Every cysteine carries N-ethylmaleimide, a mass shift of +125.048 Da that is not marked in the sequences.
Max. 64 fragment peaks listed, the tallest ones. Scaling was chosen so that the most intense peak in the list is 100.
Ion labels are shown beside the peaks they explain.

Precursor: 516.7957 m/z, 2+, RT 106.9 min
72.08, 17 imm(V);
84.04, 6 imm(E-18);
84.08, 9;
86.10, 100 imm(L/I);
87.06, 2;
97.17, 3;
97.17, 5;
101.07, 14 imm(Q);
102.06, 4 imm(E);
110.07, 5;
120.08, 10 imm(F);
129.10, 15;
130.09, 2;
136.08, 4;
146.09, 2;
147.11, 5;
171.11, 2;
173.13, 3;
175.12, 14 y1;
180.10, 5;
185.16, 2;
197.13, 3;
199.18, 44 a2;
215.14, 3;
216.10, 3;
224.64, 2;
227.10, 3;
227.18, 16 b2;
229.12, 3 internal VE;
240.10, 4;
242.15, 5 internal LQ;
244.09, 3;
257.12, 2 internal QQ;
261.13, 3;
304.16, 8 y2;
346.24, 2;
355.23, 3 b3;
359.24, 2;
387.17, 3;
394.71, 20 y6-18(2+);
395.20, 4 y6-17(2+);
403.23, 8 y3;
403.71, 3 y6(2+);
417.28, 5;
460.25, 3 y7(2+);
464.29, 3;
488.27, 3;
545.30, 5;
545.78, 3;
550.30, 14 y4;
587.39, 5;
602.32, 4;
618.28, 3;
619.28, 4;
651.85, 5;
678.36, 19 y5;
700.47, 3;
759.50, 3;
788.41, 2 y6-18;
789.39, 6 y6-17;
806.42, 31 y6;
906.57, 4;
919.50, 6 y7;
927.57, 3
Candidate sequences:
  LLQQFVER (prob. 0.99)
Elemental formula: C47H77N13O13 | Calculated monoisotopic mass: 1031.5764 Da | Mass error: +0.5 ppm | Share of listed intensity explained: 71% | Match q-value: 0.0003 | Protein match: Putative ATP-dependent RNA helicase DHX57 (Dmel\CG1582, Q9VZ55) | Taxon: Drosophila melanogaster

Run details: The sample was taken from Drosophila melanogaster. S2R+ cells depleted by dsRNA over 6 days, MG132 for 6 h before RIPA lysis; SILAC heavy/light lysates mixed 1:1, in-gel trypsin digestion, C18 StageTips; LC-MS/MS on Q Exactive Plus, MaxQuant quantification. Recorded for this sample: strain: S2R+; material: cells; genotype: control knockdown (lacZ dsRNA). The digesting enzyme was trypsin. Setup: Q Exactive Plus, HCD.